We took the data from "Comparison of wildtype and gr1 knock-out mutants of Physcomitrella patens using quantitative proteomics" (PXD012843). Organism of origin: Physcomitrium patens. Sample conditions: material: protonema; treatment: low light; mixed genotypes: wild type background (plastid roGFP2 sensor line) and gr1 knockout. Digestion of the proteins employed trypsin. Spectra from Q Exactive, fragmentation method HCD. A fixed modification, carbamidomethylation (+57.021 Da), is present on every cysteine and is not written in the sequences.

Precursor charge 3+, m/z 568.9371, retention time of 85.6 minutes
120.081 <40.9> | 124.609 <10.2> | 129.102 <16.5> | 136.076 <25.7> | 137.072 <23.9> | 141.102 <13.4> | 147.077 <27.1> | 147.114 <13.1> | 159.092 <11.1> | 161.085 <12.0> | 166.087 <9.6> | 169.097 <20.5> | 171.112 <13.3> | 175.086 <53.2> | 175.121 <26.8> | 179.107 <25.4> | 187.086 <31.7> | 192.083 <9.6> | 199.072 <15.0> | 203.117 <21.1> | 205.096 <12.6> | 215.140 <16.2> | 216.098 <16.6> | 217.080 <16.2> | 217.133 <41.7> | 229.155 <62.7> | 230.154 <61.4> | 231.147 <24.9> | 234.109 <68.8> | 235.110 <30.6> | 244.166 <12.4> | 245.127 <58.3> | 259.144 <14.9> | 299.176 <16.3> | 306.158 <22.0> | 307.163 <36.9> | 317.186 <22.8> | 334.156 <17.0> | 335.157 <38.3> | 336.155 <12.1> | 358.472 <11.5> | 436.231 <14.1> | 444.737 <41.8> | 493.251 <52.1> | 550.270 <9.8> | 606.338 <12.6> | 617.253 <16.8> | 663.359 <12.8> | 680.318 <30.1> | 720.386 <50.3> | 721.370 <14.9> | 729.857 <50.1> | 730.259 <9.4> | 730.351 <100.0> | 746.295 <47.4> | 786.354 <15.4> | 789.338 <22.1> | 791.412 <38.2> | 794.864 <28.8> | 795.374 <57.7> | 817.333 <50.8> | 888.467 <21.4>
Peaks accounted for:
120.081	immonium F
175.121	y1
436.231	y4
444.737	y10(2+)
493.251	y5
606.338	y6
617.253	b5
663.359	y7
720.386	y8
746.295	b6
789.338	a7
791.412	y9
817.333	b7
888.467	y10
Peptide: ERTDDEAPAGGLGGGFR 99%
Mods: none | Elemental formula: C70H109N23O27 | Monoisotopic mass: 1703.7863 Da | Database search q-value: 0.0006 | From protein: Uncharacterized protein (LOC112279795, A0A7I4DEK9) | Order not shown by the fragments: E1-D5, G14-F16